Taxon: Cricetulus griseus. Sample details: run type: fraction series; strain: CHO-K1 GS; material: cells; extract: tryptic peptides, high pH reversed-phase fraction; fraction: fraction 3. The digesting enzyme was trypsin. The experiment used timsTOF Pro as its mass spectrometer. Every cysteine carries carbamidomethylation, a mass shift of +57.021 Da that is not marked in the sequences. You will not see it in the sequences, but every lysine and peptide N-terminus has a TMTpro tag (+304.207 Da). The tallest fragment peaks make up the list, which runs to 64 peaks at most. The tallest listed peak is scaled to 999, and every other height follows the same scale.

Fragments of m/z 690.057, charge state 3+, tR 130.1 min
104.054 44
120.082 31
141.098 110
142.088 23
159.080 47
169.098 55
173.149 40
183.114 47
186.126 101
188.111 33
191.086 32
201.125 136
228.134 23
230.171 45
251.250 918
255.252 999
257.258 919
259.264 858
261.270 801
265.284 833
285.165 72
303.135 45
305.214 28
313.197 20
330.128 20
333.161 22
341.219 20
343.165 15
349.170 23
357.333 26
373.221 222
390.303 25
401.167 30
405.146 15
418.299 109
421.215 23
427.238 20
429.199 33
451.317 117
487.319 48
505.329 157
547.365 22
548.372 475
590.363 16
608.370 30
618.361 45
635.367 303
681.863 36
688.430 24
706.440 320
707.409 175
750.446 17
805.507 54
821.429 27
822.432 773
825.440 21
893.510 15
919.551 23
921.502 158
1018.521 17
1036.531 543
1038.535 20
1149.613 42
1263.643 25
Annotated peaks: b5 = 822.432, b7 = 1036.531, y2 = 548.372, y4 = 706.440, b4 = 707.409, b6 = 921.502, b2 = 505.329, y1 = 451.317, b1 = 418.299, y5 = 805.507, b2-H2O = 487.319, b3-H2O = 618.361, Imm-M = 104.054, b8 = 1149.613, a3 = 608.370, ADVD internal = 401.167, whole tag = 305.214, b9 = 1263.643, a1 = 390.303, y4-H2O = 688.430, y6 = 919.551, DVD internal = 330.128, b7-H2O = 1018.521, SMAD internal = 405.146, a6 = 893.510
Match: ISMADVDLNVASPK
Certainty: 99%
Modifications: only the fixed ones
Formula: C78[13C]14H156N18[15N]4O28S
Monoisotopic mass: 2067.1531 Da